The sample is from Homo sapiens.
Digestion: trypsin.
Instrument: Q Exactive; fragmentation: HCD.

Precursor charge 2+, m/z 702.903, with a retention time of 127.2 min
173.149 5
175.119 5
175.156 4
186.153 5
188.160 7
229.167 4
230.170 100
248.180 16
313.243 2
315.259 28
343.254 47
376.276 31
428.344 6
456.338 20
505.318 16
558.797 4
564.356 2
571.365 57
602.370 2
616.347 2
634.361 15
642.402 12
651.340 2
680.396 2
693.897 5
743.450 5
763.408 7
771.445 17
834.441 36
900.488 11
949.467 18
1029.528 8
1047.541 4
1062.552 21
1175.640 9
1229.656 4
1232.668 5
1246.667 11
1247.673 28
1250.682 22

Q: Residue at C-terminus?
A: The residue is lysine (K).

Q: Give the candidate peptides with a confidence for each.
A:
* [+229.1629]-LIDAEEEK[+229.1629] (0.99)

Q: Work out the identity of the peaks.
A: 230.17 = intact tag; 315.26 = a1; 343.25 = b1; 376.28 = y1; 428.34 = a2; 456.34 = b2; 505.32 = y2; 571.37 = b3; 616.35 = y3-H2O; 634.36 = y3; 642.40 = b4; 693.90 = precursor-H2O++; 743.45 = a5; 763.41 = y4; 771.45 = b5; 834.44 = y5; 900.49 = b6; 949.47 = y6; 1029.53 = b7; 1062.55 = y7

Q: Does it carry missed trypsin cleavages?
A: Zero missed sites.